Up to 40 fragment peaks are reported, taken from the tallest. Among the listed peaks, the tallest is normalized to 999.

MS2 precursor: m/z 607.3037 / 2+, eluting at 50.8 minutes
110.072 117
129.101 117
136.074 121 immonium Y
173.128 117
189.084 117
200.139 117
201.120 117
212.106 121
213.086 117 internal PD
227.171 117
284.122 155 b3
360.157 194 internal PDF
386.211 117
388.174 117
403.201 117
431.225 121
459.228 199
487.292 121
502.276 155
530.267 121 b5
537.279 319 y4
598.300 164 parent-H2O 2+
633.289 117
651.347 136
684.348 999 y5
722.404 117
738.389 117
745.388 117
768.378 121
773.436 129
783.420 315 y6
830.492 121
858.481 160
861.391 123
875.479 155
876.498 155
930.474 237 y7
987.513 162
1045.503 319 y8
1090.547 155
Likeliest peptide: APDFVFYAQR, 0.99
Mods: none | Calculated mass: 1212.5928 Da | Precursor error: +0.1 ppm | Backbone bonds with an ion: 5 of 9 | Order taken from the database: A1-P2, Y7-R10

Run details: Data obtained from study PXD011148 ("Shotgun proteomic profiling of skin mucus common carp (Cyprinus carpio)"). The sample is from Cyprinus carpio. Recorded for this sample: material: skin mucus; treatment: Ichthyophthirius multifiliis exposure by cohabitation; time: 1 day post-exposure; group: exposed 1 day. Protease: trypsin. For these measurements the instrument was TripleTOF 5600.